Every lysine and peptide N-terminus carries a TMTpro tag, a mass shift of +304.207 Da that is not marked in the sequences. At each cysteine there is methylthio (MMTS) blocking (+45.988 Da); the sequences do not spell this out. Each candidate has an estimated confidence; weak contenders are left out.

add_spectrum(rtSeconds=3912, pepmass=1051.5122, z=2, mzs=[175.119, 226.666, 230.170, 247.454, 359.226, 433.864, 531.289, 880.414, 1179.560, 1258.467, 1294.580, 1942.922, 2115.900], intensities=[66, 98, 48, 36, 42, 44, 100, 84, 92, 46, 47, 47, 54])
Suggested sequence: LDQFDAIDFSDNEIR (high, 90%)
Modifications: only the fixed ones; Calculated mass: 2101.0289 Da; Mass error: -9.0 ppm; Intensity explained: 48%; Backbone bonds with an ion: 5 of 14; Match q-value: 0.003; Species: Homo sapiens; Precursor neutral mass: 2101.010 Da; Peptide ends: one end was not made by the enzyme; Order not fixed by the main ion series: L1-F4, A6-D8, F9-D11, N12-I14
Ions assigned:
175.119	y1 +R
531.289	y4 +NEI
880.414	y7 +FSD
1179.560	y10 +AID
1294.580	y11 +D

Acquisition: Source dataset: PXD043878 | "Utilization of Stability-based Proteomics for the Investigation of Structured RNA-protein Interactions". Species: Homo sapiens. Sample conditions: strain: LNCaP; material: nuclear lysate. The protease here was trypsin. Which instrument and fragmentation? Orbitrap Exploris 480 and HCD.